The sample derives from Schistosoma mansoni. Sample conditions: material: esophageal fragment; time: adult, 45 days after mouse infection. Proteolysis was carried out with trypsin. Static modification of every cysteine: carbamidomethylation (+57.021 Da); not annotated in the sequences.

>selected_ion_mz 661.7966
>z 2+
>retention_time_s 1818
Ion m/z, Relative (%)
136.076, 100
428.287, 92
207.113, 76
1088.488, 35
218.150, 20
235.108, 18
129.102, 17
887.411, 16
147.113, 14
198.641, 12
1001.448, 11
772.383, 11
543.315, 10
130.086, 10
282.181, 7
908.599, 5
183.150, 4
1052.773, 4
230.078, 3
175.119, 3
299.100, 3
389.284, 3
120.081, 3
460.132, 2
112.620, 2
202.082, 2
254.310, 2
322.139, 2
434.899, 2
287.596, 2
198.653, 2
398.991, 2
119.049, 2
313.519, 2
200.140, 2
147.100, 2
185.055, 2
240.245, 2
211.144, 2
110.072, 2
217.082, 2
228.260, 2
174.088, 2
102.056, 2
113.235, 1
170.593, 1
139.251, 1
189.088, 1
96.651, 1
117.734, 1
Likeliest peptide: AYSNDNDDPLAK - confident
Modified residues: none
Precursor error: +0.0 ppm
Explained intensity: 87%
Assigned peaks: 136.076 = Y immonium, 428.287 = y(4), 207.113 = a(2), 1088.488 = y(10), 218.150 = y(2), 235.108 = b(2), 129.102 = y(1)-H2O, 887.411 = y(8), 147.113 = y(1), 1001.448 = y(9), 772.383 = y(7), 543.315 = y(5), 130.086 = y(1)-NH3, 282.181 = internal-PLA, 183.150 = internal-PL-CO, 230.078 = internal-ND, 460.132 = internal-DNDD, 202.082 = internal-SN, 322.139 = b(3), 200.140 = y(2)-H2O, 211.144 = internal-PL, 174.088 = internal-SN-CO